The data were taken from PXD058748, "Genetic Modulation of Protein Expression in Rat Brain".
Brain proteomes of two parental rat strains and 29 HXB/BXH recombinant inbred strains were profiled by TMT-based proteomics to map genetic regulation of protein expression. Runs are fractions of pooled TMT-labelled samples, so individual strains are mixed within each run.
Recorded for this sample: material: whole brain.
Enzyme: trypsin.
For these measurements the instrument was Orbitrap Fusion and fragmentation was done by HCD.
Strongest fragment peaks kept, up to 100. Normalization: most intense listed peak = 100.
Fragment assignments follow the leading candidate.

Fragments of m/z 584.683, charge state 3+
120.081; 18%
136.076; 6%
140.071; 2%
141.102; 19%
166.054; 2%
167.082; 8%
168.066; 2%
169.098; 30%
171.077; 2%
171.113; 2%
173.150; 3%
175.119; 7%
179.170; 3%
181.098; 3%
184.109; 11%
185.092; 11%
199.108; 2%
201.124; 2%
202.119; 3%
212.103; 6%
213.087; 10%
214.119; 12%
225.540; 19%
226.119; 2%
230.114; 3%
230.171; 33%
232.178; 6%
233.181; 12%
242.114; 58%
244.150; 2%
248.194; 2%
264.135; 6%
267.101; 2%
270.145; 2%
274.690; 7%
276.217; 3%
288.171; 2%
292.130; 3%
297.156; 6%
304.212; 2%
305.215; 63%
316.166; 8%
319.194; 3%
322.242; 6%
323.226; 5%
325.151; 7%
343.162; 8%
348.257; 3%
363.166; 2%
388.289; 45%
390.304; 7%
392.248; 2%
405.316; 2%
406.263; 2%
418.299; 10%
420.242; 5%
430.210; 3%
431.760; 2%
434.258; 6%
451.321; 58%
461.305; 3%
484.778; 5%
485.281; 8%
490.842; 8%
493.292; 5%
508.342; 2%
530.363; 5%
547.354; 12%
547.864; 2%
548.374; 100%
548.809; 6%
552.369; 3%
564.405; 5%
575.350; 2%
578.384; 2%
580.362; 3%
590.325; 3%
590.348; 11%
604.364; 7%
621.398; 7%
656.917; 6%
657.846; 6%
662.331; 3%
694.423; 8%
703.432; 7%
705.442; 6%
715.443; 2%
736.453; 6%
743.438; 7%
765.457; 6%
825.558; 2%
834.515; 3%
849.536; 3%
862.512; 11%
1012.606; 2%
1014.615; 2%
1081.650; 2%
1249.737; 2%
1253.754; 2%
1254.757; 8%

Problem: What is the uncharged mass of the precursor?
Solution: Using (m/z − 1.00728) × 3, the mass is 1751.027 Da.

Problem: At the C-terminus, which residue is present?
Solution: K = lysine.

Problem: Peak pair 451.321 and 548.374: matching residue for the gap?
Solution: The spacing of 97.053 matches proline (P), whose residue mass is 97.053.

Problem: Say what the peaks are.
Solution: y1 (451.321); y2 (548.374); y2++ (274.690); y3++ (490.842); y4++ (547.864); y5++ (621.398); y6++ (656.917); y7++ (705.442); b2 (242.114); b3 (343.162); y2-H2O (530.363); b3-H2O (325.151); a2 (214.119); internal-TPA (270.145); internal-PAF (316.166); internal-PAFN (430.210); internal-FNK[TMTpro] (694.423); internal-AFNK[TMTpro] (765.457); internal-PAFNK[TMTpro] (862.512); imm. F (120.081); cleaved tag (305.215)

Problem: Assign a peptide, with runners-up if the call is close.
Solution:
1. [Acetyl]-AQTPAFNK[TMTpro]PK[TMTpro] (prob. 99%)

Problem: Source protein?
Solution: Adenosine deaminase (Ada, Q920P6), residues 2 to 11.

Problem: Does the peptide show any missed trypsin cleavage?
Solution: No, none.

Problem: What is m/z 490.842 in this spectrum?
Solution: The peak at m/z 490.842 is y3++: the last 3 residues (KPK), charge 2+.